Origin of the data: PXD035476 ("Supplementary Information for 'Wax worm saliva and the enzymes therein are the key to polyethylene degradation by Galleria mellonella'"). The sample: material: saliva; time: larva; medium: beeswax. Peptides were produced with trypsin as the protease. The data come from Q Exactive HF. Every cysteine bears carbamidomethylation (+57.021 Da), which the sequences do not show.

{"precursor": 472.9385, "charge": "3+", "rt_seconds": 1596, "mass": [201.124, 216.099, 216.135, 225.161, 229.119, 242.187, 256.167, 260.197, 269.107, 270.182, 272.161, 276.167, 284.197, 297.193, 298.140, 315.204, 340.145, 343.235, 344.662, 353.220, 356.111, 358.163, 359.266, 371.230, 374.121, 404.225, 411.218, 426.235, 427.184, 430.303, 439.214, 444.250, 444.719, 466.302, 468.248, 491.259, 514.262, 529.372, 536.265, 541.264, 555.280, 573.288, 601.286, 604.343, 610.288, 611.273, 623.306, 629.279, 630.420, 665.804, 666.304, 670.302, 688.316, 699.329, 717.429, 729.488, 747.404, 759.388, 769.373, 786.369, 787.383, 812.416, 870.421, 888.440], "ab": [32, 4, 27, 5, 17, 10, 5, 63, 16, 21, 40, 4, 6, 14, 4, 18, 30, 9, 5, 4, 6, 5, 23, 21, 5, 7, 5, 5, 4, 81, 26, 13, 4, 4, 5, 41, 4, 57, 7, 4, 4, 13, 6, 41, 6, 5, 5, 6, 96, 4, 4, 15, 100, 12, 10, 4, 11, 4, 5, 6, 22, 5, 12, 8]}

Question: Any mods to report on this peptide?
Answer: No modification to report.

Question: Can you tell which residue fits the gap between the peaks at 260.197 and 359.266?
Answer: Peak-to-peak difference 99.069; matches valine (V), residue mass 99.068.

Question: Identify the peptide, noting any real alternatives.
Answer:
- SKVEEDVTVAVLK, probability 0.99

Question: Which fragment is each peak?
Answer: 201.12 int VT, 216.14 b_2, 229.12 int VE, 242.19 y_2-H2O, 260.20 y_2, 270.18 int VAV, 272.16 int TVA, 284.20 int AVL, 297.19 b_3-H2O, 315.20 b_3, 344.66 b_6++, 356.11 int EED-H2O, 358.16 int VEE, 359.27 y_3, 371.23 int VTVA, 374.12 int EED, 426.24 b_4-H2O, 430.30 y_4, 444.25 b_4, 444.72 b_8++, 529.37 y_5, 555.28 b_5-H2O, 573.29 b_5, 630.42 y_6, 670.30 b_6-H2O, 688.32 b_6, 729.49 y_7, 759.39 a_7, 769.37 b_7-H2O, 787.38 b_7, 870.42 b_8-H2O, 888.44 b_8
Further peaks fit a co-eluting peptide: MHAVPYIISQTR/3 at m/z 472.59, with 269.11 b_2, 276.17 y_2, 340.15 b_3, 404.23 y_3, 439.21 b_4, 491.26 y_4, 536.27 b_5, 604.34 y_5, 699.33 b_6, 717.43 y_6, 812.42 b_7